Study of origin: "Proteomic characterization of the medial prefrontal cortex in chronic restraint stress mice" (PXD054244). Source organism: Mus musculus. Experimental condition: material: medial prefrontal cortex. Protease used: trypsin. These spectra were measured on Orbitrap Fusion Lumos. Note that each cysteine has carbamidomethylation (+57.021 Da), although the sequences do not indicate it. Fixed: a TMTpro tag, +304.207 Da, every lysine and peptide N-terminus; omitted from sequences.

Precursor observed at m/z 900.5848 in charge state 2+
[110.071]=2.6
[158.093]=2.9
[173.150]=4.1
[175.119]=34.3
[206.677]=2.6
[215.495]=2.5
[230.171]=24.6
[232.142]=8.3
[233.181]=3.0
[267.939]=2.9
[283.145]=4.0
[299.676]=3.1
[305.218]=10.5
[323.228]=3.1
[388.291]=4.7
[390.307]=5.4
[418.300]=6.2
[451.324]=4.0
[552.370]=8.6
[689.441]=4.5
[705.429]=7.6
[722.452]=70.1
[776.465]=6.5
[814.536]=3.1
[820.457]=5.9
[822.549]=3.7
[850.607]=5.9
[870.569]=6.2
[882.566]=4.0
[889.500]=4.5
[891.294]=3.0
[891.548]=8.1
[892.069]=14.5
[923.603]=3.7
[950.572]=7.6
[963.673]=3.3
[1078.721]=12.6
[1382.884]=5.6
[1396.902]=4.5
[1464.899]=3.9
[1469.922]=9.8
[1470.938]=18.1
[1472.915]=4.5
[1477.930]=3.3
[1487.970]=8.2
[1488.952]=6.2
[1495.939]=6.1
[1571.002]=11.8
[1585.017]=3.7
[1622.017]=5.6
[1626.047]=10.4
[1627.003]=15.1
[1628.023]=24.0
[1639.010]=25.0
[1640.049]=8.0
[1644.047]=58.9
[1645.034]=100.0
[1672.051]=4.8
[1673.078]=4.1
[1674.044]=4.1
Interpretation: LKLDKDR (95%)
Monoisotopic mass: 1799.1451 Da; Precursor error: +5.5 ppm; Explained intensity: 30%; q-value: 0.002; Measured neutral mass: 1799.155 Da
Fragment assignments: 158.09 -> y1-NH3, 175.12 -> y1, 305.22 -> cleaved tag, 390.31 -> a1, 418.30 -> b1, 705.43 -> y3-NH3, 722.45 -> y3, 820.46 -> y4-NH3, 850.61 -> b2, 892.07 -> precursor-NH3++, 950.57 -> y5, 1078.72 -> b4, 1382.88 -> y6, 1626.05 -> b6